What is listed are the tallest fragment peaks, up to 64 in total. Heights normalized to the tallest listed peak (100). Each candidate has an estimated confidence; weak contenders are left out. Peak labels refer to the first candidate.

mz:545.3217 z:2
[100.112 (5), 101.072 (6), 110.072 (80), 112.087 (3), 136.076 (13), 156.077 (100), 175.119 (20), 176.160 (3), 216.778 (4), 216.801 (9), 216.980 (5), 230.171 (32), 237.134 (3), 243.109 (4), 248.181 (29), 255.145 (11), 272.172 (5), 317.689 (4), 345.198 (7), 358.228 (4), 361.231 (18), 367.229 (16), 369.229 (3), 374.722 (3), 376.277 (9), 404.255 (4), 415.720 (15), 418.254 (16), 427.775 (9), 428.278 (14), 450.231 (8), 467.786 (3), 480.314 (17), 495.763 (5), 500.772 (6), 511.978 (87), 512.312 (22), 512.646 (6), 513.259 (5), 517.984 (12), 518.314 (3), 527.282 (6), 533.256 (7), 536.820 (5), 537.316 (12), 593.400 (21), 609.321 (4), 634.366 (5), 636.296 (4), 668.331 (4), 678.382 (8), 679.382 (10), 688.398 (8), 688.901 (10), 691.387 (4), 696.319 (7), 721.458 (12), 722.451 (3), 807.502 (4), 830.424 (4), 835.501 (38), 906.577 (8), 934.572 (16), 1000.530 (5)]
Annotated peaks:
y1 +H	156.077
y2 +V	255.145
b1 +(tmt)-H	367.229
b2 +L	480.314
b3 +L	593.400
b4 +Q	721.458
b4 2+	361.231
b5 +N	835.501
b5 2+	418.254
b6 +V	934.572
b6 2+	467.786
y2-H2O	237.134
a5	807.502
a6	906.577
internal QN	243.109
immonium Q	101.072
immonium H	110.072
intact tag	230.171
First choice: (tmt)-HLLQNVH (secure)
Modified residues: a TMT 6/10/11-plex tag on the N-terminus | Chemical formula: C46[13C]4H81N14[15N]O12 | Calculated mass: 1088.6294 Da | Error: -0.5 ppm | Matched intensity: 49% | Bonds covered: 6 of 6 | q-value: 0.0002

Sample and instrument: Source species: Rattus norvegicus. Experimental condition: material: adenohypophysis; multiplexed conditions: negative control and GnRH (gonadorelin) treated. Digestion protease: trypsin. Run on Q Exactive HF, fragmented with HCD.